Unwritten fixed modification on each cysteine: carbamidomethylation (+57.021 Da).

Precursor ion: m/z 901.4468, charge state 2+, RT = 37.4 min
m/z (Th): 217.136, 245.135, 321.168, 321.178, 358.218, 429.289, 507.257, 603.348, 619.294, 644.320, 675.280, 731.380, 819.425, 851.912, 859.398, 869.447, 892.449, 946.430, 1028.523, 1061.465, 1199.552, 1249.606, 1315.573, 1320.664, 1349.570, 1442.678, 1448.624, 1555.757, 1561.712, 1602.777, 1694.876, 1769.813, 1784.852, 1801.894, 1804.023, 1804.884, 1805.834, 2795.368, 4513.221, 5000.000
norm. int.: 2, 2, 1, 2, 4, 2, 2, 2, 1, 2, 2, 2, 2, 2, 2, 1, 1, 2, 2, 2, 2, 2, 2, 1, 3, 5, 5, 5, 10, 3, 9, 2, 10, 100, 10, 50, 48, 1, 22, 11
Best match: VFLKDEHDAMLEQAR - 90%
Formula: C78H124N22O25S; Precursor error: -2.1 ppm; Matched intensity: 35%; Bonds covered: 5 of 14; Observed mass: 1800.879 Da; Residues the ladder does not order: K4-D5, E6-H7, D8-R15
Assignments:
ion	m/z
b5	603.348
y14 2+	851.912
b7	869.447
precursor-H2O 2+	892.449
y10	1199.552
y12	1442.678
y13	1555.757
precursor	1801.894

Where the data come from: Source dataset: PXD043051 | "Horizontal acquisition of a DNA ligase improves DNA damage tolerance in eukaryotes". This sample is of Adineta vaga origin. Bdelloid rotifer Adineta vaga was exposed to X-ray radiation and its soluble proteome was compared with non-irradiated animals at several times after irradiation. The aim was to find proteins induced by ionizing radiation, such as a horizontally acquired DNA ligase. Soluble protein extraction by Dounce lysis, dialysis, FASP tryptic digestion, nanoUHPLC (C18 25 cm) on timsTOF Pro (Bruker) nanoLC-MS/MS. Recorded for this sample: material: whole animal soluble protein extract. The sample was digested using trypsin. Instrument: timsTOF Pro.